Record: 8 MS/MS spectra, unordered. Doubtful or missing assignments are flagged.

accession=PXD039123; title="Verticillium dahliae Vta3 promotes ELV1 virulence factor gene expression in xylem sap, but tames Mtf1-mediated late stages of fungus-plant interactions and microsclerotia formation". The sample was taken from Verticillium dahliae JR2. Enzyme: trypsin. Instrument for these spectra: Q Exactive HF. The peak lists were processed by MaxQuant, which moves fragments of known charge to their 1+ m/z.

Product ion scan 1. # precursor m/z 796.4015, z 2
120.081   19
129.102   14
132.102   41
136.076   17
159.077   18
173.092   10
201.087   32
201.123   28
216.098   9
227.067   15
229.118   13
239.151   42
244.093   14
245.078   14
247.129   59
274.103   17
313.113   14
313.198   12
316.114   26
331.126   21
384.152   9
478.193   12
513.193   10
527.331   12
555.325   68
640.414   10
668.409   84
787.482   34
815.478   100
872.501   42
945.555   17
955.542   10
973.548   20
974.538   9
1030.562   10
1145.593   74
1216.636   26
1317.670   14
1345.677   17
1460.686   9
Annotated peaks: y1 at 132.102, y2 at 247.129, b2 at 313.198, b4 at 555.325, b5 at 668.409, b6 at 815.478, b7 at 872.501, b8 at 973.548, b9 at 1030.562, b10 at 1145.593, b11 at 1216.636, b12 at 1345.677, y2-H2O at 229.118, b8-H2O at 955.542, a1 at 129.102, a4 at 527.331, a5 at 640.414, a6 at 787.482, a8 at 945.555, int GT at 159.077, int AE-CO at 173.092, int AE at 201.087, int GTG at 216.098, int ED-H2O at 227.067, int GDA at 244.093, int ED at 245.078, int TGD at 274.103, int DAE at 316.114, int GTGD at 331.126, imm F at 120.081
Top hit: (cam)-VRLELFGTGDAEDL, probability 70% or anything else, probability 30%
Precursor neutral mass: 1590.788 Da

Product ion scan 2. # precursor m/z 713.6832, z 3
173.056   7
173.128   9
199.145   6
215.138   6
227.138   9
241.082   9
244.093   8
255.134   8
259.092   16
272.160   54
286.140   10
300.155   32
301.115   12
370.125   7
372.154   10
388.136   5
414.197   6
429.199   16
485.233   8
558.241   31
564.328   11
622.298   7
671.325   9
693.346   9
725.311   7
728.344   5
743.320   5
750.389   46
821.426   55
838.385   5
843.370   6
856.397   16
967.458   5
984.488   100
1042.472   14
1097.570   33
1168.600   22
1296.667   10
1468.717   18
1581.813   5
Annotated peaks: y4 at 564.328, y6 at 750.389, y7 at 821.426, y8 at 984.488, y9 at 1097.570, y10 at 1168.600, y11 at 1296.667, y13 at 1468.717, y14 at 1581.813, b2 at 300.155, b3 at 429.199, b4 at 558.241, b5 at 671.325, b6 at 728.344, b7 at 843.370, b9 at 1042.472, y8-NH3 at 967.458, a2 at 272.160, int GD at 173.056, int EE-H2O at 241.082, int DQ at 244.093, int EE at 259.092, int LGD at 286.140, int GDQ at 301.115, int EEE-H2O at 370.125, int GDQA at 372.154, int EEE at 388.136, int LGDQ at 414.197
Top hit: (cam)-IEEELGDQAIYAGENFRK, probability 75% or anything else, probability 25%
Precursor neutral mass: 2138.028 Da

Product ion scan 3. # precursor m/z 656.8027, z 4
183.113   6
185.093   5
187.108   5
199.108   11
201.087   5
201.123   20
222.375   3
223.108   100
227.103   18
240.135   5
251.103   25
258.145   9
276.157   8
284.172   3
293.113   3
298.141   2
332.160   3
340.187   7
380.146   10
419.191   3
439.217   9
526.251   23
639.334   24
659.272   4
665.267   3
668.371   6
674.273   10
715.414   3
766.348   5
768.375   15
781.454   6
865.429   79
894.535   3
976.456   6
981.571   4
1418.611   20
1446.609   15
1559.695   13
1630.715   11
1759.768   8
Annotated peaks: y2 at 276.157, y3 at 439.217, y4 at 526.251, y5 at 639.334, y6 at 768.375, y7 at 865.429, b2 at 251.103, b3 at 380.146, b13 at 1446.609, b14 at 1559.695, b15 at 1630.715, b16 at 1759.768, y2-H2O at 258.145, y8-H2O at 976.456, a2 at 223.108, a13 at 1418.611, int SL-H2O at 183.113, int VS at 187.108, int EP-CO at 199.108, int AE at 201.087, int SL at 201.123, int EP at 227.103, int YE at 293.113, int AEP at 298.141, int PEL at 340.187
Top hit: SYEVSLENQTASVIAEPELSYEK plus a calcium ion in place of two protons (+37.947 Da), site not determined, probability 90%
Protein match: HMA domain-containing protein (BJF96_g4090, A0A2J8FG10); Precursor neutral mass: 2623.182 Da

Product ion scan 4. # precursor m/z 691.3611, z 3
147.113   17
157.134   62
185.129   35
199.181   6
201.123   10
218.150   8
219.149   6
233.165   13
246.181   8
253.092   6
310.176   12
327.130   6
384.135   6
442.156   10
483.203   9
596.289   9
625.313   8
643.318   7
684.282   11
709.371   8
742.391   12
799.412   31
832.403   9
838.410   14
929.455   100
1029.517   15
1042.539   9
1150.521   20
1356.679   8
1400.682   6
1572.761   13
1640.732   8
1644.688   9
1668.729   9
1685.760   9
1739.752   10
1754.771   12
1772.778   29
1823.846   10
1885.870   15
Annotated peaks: y1 at 147.113, y2 at 246.181, y7 at 832.403, y8 at 929.455, y9 at 1042.539, b6 at 643.318, b7 at 742.391, b8 at 799.412, b10 at 1029.517, b6-H2O at 625.313, int PND at 327.130, int PNDD at 442.156, int PNDDLE at 684.282
Top hit: SFHASLVGMVLPNDDLEVK picked at isotope +1, probability 90%
Modifications: none; Calculated monoisotopic mass: 2070.0456 Da; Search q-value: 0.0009; Precursor neutral mass: 2071.061 Da (M+1 peak)

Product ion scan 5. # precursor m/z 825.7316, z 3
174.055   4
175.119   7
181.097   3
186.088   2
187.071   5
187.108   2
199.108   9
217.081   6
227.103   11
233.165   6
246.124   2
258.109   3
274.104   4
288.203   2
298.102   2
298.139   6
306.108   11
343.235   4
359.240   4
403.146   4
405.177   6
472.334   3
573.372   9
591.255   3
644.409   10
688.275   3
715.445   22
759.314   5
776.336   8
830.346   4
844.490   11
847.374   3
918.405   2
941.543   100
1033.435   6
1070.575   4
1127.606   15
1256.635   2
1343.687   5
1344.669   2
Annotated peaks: y1 at 175.119, y2 at 288.203, y3 at 359.240, y5 at 573.372, y6 at 644.409, y7 at 715.445, y8 at 844.490, y9 at 941.543, y10 at 1070.575, y11 at 1127.606, y13 at 1343.687, b2 at 306.108, b3 at 405.177, b4 at 591.255, b6 at 776.336, b7 at 847.374, b8 at 918.405, b9 at 1033.435, b5-NH3 at 688.275, b6-NH3 at 759.314, b7-NH3 at 830.346, int NA at 186.088, int AD at 187.071, int VS at 187.108, int EP-CO at 199.108, int SE at 217.081, int EP at 227.103, int AAD at 258.109, int SEG at 274.104, int PEA at 298.139, int SEGE at 403.146
Top hit: SW(diox)VWNAAADVSEGEPEAATLAIR, probability 90%
Modifications: dioxidation on W2; Calculated monoisotopic mass: 2474.1714 Da; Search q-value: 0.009; Precursor neutral mass: 2474.173 Da

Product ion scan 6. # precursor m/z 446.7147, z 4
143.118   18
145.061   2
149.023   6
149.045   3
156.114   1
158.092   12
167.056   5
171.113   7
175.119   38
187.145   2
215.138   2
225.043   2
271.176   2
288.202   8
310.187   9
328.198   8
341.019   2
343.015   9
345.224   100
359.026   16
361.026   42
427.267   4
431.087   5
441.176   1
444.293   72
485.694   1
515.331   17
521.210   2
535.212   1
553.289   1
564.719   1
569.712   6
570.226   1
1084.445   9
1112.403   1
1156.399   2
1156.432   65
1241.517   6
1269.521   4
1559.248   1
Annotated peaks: y1 at 175.119, y2 at 288.202, y3 at 345.224, y4 at 444.293, y5 at 515.331, b2 at 145.061, b11 at 1156.432, b12 at 1269.521, y1-NH3 at 158.092, y2-NH3 at 271.176, y3-NH3 at 328.198, y4-NH3 at 427.267, a12 at 1241.517, int AV-CO at 143.118, int AV at 171.113, int TI-CO at 187.145, int TI at 215.138
Top hit: SGETEDVTIADIAVGLR and a calcium ion in place of two protons (+37.947 Da), position not fixed by the fragments, probability 40% or anything else, probability 60%
Precursor neutral mass: 1782.830 Da

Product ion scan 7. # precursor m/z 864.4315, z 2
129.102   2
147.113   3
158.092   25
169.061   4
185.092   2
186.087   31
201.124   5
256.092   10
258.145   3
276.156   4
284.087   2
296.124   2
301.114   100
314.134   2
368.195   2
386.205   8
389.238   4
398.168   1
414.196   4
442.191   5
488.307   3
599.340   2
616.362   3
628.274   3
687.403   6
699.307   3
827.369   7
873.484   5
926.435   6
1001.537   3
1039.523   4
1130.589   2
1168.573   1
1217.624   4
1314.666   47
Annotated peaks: y1 at 147.113, y2 at 276.156, y3 at 389.238, y4 at 488.307, y5 at 616.362, y6 at 687.403, y7 at 873.484, y8 at 1001.537, y9 at 1130.589, y10 at 1217.624, y11 at 1314.666, b2 at 186.087, b3 at 301.114, b4 at 414.196, y1-H2O at 129.102, y2-H2O at 258.145, y5-NH3 at 599.340, a2 at 158.092, a4 at 386.205, int PS at 185.092, int PSE-H2O at 296.124, int PSE at 314.134, int PSEQ at 442.191, int PSEQW at 628.274, int PSEQWA at 699.307
Top hit: (cam)-GADIPSEQWAQVIEK, probability 70% or anything else, probability 30%
Precursor neutral mass: 1726.848 Da

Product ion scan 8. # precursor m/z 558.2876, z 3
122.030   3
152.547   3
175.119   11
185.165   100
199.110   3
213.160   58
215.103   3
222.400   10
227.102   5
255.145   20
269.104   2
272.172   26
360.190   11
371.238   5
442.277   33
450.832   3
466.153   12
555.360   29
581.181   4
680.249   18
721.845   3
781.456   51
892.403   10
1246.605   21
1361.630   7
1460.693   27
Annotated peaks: y1 at 175.119, y2 at 272.172, y3 at 371.238, y4 at 442.277, y5 at 555.360, y7 at 781.456, y12 at 1246.605, y13 at 1361.630, y14 at 1460.693, b2 at 213.160, b9 at 892.403, y2-NH3 at 255.145, y14-H2O 2+ at 721.845, a2 at 185.165, int PE-CO at 199.110, int VD at 215.103, int PE at 227.102
Top hit: VLVDGPSSDPELAVPR with a sodium ion in place of a proton (+21.982 Da) (unlocalised), probability 90%
Protein match: Large ribosomal subunit protein eL14 domain-containing protein (BJF96_g8771, A0A2J8E1S0); Precursor neutral mass: 1671.841 Da